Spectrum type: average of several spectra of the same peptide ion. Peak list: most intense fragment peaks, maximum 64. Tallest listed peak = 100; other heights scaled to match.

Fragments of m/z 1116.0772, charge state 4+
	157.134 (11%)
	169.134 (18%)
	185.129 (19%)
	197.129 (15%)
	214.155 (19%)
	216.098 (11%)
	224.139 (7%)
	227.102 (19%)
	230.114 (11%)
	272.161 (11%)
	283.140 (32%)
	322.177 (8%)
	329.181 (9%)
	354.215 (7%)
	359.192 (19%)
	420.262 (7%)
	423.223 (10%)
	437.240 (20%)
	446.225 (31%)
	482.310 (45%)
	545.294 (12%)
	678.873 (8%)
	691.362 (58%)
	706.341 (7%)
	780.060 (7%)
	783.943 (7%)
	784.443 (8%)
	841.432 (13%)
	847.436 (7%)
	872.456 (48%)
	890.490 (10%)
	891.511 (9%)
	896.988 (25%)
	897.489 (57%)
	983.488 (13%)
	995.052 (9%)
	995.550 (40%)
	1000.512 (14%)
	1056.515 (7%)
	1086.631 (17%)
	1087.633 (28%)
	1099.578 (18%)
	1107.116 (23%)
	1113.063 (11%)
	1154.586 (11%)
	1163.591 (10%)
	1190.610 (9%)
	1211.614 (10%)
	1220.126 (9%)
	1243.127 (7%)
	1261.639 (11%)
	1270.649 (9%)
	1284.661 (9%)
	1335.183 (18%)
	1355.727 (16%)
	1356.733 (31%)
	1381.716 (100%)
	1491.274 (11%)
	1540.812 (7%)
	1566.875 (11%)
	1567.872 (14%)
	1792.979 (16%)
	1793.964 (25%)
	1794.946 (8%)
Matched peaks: 157.134 -> a2 | 169.134 -> int(VP-CO) | 185.129 -> b2 | 197.129 -> int(VP) | 216.098 -> int(SQ) | 227.102 -> int(PE) | 230.114 -> int(TQ) | 272.161 -> b3 | 283.140 -> int(PGQ) | 329.181 -> int(TQV) | 359.192 -> y3 | 446.225 -> y4 | 545.294 -> y5 | 691.362 -> y13 2+ | 847.436 -> b23 3+ | 872.456 -> y8 | 897.489 -> y17 2+ | 983.488 -> y9-NH3 | 1000.512 -> y9 | 1056.515 -> b19 2+ | 1099.578 -> y10 | 1113.063 -> b20 2+ | 1154.586 -> b32 3+ | 1163.591 -> b21 2+ | 1190.610 -> b11 | 1211.614 -> b22-NH3 2+ | 1220.126 -> b22 2+ | 1261.639 -> b23-H2O 2+ | 1270.649 -> b23 2+ | 1284.661 -> y12 | 1381.716 -> y13 | 1491.274 -> b27 2+ | 1540.812 -> b28 2+ | 1793.964 -> y17 | 1794.946 -> y17 M+1
Likeliest peptide: IASPESQQIHVWNLNHEGALTLTQVVDVPGQVQPMVVSPDK - 0.90
Modifications: none | Elemental formula: C197H314N54O62S | Bond coverage: 18 of 40 | Order not shown by the fragments: I1-A2, P4-V11, W12-A19, V25-D27, G30-Q31, P34-V36, P39-K41

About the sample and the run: The biological source of the sample is Escherichia coli. Fragmentation type: HCD.